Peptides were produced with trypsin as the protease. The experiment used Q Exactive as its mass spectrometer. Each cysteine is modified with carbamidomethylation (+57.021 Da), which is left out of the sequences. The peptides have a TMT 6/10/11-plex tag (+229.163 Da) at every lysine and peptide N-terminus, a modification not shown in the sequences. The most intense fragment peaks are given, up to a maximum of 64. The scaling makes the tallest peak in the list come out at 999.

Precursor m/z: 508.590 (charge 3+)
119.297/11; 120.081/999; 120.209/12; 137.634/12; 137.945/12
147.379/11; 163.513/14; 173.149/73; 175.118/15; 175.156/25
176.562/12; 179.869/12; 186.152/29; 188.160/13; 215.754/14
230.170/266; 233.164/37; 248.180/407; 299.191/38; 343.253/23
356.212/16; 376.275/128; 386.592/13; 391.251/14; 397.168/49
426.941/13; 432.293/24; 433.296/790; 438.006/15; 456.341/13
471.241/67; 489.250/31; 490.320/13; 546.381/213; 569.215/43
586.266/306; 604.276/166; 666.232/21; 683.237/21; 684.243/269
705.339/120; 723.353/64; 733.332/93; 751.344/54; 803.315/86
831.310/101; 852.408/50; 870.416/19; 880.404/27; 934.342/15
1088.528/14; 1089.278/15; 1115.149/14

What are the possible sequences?
1. S[Phospho]GDDFFIGK, probability 99%

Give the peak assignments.
120.081: imm(F), 230.170: whole tag, 356.212: b2-H3PO4+, 376.275: y1+, 397.168: b1+, 433.296: y2+, 471.241: b3-H3PO4+, 546.381: y3+, 569.215: b3+, 586.266: b4-H3PO4+, 666.232: b4-H2O+, 684.243: b4+, 733.332: b5-H3PO4+, 803.315: a5+, 831.310: b5+, 880.404: b6-H3PO4+

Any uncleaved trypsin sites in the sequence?
No.

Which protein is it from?
Serum response factor-binding protein 1 (SRFBP1, Q8NEF9), residues 281 to 289.

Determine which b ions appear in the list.
b1, b3, b4 and b5.